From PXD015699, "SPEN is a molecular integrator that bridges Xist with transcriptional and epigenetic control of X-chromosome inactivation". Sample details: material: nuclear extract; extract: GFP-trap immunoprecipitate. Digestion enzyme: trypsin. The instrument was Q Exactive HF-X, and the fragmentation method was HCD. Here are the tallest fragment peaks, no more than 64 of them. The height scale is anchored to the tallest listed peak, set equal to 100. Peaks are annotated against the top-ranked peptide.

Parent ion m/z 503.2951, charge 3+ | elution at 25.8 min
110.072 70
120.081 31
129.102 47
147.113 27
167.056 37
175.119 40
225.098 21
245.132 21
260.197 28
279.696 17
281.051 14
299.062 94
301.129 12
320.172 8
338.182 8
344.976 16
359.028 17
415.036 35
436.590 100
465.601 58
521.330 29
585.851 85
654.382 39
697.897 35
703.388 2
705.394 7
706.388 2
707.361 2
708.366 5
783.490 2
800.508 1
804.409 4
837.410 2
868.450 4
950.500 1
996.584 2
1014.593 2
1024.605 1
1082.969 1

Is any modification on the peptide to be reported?
No, none to report.

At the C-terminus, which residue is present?
R, arginine.

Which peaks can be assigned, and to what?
{"175.119": "y1", "279.696": "y4^2", "800.508": "y6", "521.330": "y8^2", "585.851": "y9^2", "654.382": "y10^2", "436.590": "y10^3", "697.897": "y11^2", "465.601": "y11^3", "338.182": "b3", "708.366": "b6", "950.500": "b8", "783.490": "y6-17", "320.172": "b3-18", "110.072": "imm(H)"}

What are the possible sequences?
LSHEQLLEVKRR
P(correct): 0.99